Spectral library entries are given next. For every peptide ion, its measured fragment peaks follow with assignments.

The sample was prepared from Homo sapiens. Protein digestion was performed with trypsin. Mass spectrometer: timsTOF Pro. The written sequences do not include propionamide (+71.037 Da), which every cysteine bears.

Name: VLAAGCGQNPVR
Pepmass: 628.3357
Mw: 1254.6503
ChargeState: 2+
mz_values: [213.161,238.634,272.118,284.199,340.199,371.244,385.176,409.138,411.180,416.262,451.220,456.300,483.696,485.283,487.253,489.264,497.686,498.182,507.189,510.259,513.773,522.257,531.287,563.214,577.321,577.782,579.297,579.326,583.367,587.247,597.354,602.323,607.297,607.627,613.346,622.960,638.315,657.265,670.365,676.377,713.347,730.372,730.392,770.287,777.426,778.895,815.397,823.401,841.425,844.410,858.446,890.505,901.431,955.448,972.471,987.464,987.493,994.487,1026.530,1043.501,1046.500,1080.494,1135.516,1156.596]
intensity_values: [8,6,5,18,5,16,6,5,6,14,6,5,9,24,5,6,9,10,5,11,16,6,18,6,5,5,8,7,6,5,5,26,9,6,9,9,9,7,71,37,5,7,11,5,12,5,5,6,10,41,21,10,94,10,77,6,20,8,5,100,5,5,6,5]
annotation: ["b2+",null,null,"b3+",null,"y3+",null,null,null,null,"y8++",null,null,"y4+",null,null,null,null,null,null,null,"y10++",null,null,null,null,null,null,null,null,null,null,null,null,"y5+",null,null,null,"y6+",null,null,null,null,null,null,null,null,null,null,"y7+",null,null,"y8+","y9-NH3+","y9+",null,null,null,null,"y10+",null,null,null,"y11+"]
Probability: 99%